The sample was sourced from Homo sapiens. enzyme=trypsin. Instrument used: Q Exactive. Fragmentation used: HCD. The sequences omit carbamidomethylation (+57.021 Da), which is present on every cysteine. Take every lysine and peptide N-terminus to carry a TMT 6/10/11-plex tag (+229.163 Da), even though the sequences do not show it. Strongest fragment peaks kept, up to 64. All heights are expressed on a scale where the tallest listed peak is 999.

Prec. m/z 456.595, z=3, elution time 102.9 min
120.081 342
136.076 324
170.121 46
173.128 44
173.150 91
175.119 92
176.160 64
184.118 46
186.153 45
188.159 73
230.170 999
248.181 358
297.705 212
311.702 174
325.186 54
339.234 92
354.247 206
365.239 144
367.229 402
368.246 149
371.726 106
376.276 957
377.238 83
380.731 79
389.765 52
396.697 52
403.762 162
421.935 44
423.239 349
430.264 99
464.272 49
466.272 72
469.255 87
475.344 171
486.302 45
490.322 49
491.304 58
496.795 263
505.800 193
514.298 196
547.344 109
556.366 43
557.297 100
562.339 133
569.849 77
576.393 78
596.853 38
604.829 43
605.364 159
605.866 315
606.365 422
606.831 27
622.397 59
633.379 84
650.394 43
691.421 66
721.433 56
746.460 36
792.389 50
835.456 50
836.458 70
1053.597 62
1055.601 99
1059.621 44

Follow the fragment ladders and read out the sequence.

Precursor m/z 456.595, charge 3+, neutral mass 1366.763 Da.

Reading the y ions from the C-terminus, with water plus a proton (19.018) as the start:
y1 376.276: +357.258 = K(+229.16)
y2 475.344: +99.068 = V
y3 576.393: +101.049 = T
y4 691.421: +115.028 = D
Beyond the last y ion, up to the whole peptide (MH+): 676.35 = a gap (residues unknown)

The b ions, taken from the N-terminus, build up from a proton (1.007):
b1 367.229: +366.222 = H with the terminal +229.16
b2 514.298: +147.069 = F
b4 792.389: +278.091 = possibly D + Y, or F + M, or M + M(+15.99)
Subtracting water and the last b ion from MH+: 557.37 = a gap (residues unknown)

Given the precursor mass, the b ion at 514.298 and the y ion at 691.421 break bonds that are 163.06 apart: Y

Peptide match HFYDTVK; calc. mass 1366.765 Da.

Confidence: 99%
Assigned peaks: tag ion = 230.17, y1 = 376.28, b1 = 367.23, immonium F = 120.08, immonium Y = 136.08, b2 = 514.30, y2 = 475.34, a1 = 339.23, y3 = 576.39, y4 = 691.42, b4++ = 396.70, b4 = 792.39, b1++ = 184.12, a2 = 486.30